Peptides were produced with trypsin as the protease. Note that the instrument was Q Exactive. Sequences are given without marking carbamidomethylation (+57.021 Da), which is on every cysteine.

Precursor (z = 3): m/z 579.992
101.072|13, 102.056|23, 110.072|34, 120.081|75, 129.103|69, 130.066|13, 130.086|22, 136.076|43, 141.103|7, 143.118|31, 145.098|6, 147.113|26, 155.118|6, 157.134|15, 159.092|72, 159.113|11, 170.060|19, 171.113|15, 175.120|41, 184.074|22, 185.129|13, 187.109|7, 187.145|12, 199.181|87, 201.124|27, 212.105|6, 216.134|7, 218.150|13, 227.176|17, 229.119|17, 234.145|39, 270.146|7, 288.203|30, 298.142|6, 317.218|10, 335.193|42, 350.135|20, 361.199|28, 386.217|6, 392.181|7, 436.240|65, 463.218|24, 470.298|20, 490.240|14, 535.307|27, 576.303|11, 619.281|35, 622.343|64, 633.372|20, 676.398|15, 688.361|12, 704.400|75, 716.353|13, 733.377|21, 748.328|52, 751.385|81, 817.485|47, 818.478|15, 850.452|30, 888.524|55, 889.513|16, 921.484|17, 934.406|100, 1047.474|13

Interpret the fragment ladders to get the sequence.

The precursor ion (m/z 579.992, charge 3+) has a neutral mass of 1736.954 Da.

The y series goes from the C-terminus, and its starting value is water plus a proton (19.018):
y1 147.113: +128.095 = K
y2 234.145: +87.032 = S
y3 335.193: +101.048 = T
y4 436.240: +101.047 = T
y5 535.307: +99.067 = V
y6 622.343: +87.036 = S
y7 751.385: +129.042 = E
y8 850.452: +99.067 = V
y9 921.484: +71.032 = A
How far from the last y ion to MH+? 816.48 = residues left unassigned

b ladder as read from the N-terminus, with a proton (1.007) as the base:
b 470.298: +469.291 = residues left unassigned
b 704.400: +234.102 = a gap, perhaps A + Y, or F + S, or H + P
b 817.485: +113.085 = L/I
b 888.524: +71.039 = A

These singly charged ions give only part of the sequence: [469.291][234.102]LAVESVTTSK. L is written for L/I.

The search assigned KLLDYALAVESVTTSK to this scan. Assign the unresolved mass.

KLLD weighs 469.290, for the gap of 469.291.
YA weighs 234.100, for the gap of 234.102.
Whole peptide: calculated 1736.956 Da, measured 1736.954.

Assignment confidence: 99%
Peak assignments:
- 199.18: int(LL-CO)
- 751.39: y7
- 704.40: b6
- 159.09: y3-H2O 2+
- 129.10: y1-H2O
- 436.24: y4
- 622.34: y6
- 888.52: b8
- 817.49: b7
- 136.08: immonium Y
- 335.19: y3
- 234.15: y2
- 143.12: int(AV-CO)
- 850.45: y8
- 201.12: int(VT)
- 535.31: y5
- 147.11: y1
- 463.22: int(LDYA)
- 102.06: immonium E
- 130.09: y1-NH3
- 733.38: y7-H2O
- 350.14: int(DYA)
- 470.30: b4
- 227.18: int(LL)
- 921.48: y9
- 229.12: int(LD)
- 171.11: int(AV)
- 157.13: int(AL-CO)
- 185.13: int(AL)
- 159.11: int(SV-CO)
- 392.18: int(LDY)
- 187.11: int(SV)
- 216.13: y2-H2O